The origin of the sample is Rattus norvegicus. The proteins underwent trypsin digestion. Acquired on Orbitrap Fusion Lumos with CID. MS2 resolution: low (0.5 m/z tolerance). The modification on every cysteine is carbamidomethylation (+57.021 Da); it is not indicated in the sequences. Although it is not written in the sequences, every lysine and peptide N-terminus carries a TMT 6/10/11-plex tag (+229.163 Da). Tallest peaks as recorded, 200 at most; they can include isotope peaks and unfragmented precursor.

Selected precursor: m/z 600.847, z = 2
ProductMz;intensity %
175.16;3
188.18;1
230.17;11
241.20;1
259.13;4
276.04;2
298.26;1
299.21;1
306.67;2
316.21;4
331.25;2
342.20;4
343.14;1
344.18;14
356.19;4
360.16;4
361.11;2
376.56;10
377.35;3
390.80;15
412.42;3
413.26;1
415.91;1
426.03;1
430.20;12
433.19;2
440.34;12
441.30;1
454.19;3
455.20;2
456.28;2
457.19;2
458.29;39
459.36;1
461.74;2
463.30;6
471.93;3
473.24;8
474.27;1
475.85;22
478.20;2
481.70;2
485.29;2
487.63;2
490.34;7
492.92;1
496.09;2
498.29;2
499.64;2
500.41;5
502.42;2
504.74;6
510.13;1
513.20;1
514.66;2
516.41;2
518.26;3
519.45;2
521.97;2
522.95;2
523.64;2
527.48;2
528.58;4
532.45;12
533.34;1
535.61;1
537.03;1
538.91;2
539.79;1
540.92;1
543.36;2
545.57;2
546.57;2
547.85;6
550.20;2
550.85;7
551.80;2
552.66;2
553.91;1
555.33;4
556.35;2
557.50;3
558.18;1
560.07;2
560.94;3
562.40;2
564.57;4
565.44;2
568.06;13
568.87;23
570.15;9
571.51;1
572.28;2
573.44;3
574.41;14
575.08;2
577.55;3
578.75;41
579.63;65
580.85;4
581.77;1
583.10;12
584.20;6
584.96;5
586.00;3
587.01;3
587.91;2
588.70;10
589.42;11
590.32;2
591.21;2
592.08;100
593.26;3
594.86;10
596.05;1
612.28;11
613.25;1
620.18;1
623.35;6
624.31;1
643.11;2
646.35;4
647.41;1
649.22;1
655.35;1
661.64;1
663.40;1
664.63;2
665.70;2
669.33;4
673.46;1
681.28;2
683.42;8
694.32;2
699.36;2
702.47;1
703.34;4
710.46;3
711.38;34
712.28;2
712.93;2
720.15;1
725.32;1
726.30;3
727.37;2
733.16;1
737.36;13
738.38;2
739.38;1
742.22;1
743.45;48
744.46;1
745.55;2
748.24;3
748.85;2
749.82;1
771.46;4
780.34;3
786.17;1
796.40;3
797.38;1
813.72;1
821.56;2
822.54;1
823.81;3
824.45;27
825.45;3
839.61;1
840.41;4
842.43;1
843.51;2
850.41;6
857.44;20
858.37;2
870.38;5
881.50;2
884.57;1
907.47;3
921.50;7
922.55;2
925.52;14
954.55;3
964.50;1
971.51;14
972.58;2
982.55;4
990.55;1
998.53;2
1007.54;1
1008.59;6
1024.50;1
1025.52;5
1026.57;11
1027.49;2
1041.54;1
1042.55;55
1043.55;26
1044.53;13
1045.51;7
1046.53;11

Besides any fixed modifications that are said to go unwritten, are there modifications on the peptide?
None to report.

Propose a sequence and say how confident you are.
NNPGVLTTR
Confidence: almost certain, 99%

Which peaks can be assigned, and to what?
175.16	y1+
259.13	y2-NH3+
316.21	a1+
344.18	b1+
360.16	y3-NH3+
430.20	a2+
440.34	b2-H2O+
441.30	b2-H2O+ isotope
458.29	b2+
459.36	b2+ isotope
473.24	y4-NH3+
474.27	y4-NH3+ isotope
490.34	y4+
555.33	b3+
556.35	b3+ isotope
589.42	y5+
590.32	y5+ isotope
592.08	p-H2O++
612.28	b4+
613.25	b4+ isotope
646.35	y6+
647.41	y6+ isotope
683.42	a5+
711.38	b5+
712.28	b5+ isotope
743.45	y7+
744.46	y7+ isotope
824.45	b6+
825.45	b6+ isotope
840.41	y8-NH3+
857.44	y8+
858.37	y8+ isotope
907.47	b7-H2O+
925.52	b7+
1008.59	b8-H2O+
1026.57	b8+
1027.49	b8+ isotope

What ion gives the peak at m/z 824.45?
m/z 824.45 is identified as b6+, representing the first 6 residues (NNPGVL), charge 1+.